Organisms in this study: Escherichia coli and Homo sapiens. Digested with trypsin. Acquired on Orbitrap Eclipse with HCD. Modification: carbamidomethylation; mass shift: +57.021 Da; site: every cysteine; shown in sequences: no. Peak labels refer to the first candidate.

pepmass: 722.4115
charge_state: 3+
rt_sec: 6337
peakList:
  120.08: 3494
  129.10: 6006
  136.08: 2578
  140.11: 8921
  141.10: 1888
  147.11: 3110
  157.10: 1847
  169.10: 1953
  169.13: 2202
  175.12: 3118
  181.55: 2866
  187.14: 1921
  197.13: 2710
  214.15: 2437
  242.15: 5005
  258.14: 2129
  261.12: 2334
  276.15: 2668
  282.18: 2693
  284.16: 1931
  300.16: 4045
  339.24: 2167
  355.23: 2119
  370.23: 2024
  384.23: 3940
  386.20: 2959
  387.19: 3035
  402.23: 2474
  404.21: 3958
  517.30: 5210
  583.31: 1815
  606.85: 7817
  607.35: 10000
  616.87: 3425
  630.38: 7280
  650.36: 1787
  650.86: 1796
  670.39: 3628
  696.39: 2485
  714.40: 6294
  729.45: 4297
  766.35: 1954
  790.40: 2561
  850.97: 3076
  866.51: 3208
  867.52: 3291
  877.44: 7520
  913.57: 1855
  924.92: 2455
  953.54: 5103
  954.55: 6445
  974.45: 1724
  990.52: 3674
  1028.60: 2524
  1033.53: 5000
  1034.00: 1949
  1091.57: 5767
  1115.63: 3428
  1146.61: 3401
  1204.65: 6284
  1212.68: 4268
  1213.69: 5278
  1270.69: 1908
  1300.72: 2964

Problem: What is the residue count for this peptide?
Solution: It contains 19 residues.

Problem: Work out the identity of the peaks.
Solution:
- 147.11: y1+
- 276.15: y2+
- 404.21: y3+
- 517.30: y4+
- 630.38: y5+
- 729.45: y6+
- 913.57: y7+
- 1028.60: y8+
- 1115.63: y9+
- 1212.68: y10+
- 606.85: y10++
- 650.36: y11++
- 169.10: b2+
- 282.18: b3+
- 670.39: b6+
- 384.23: b7++
- 866.51: b8+
- 953.54: b9+
- 129.10: y1-H2O+
- 258.14: y2-H2O+
- 386.20: y3-H2O+
- 387.19: y3-NH3+
- 197.13: b4-NH3++
- 141.10: a2+
- 284.16: internal-PVS
- 339.24: internal-PLK
- 355.23: internal-LIQ
- 583.31: internal-PSDK[Propionyl]V
- 696.39: internal-PSDK[Propionyl]VL
- 136.08: Y immonium
- 607.35: y10++ 13C
- 650.86: y11++ 13C
- 867.52: b8+ 13C
- 1213.69: y10+ 13C

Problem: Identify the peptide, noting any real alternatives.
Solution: APLKPYPVSPSDK[Propionyl]VLIQEK (90%)

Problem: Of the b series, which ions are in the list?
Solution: b2, b3, b6, b7, b8 and b9.

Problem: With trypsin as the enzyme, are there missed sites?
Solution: Zero.

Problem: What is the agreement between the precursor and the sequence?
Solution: The calculated m/z equals 722.4121; accordingly, the error equals -0.8 ppm.

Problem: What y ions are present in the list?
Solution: y1, y2, y3, y4, y5, y6, y7, y8, y9, y10 and y11.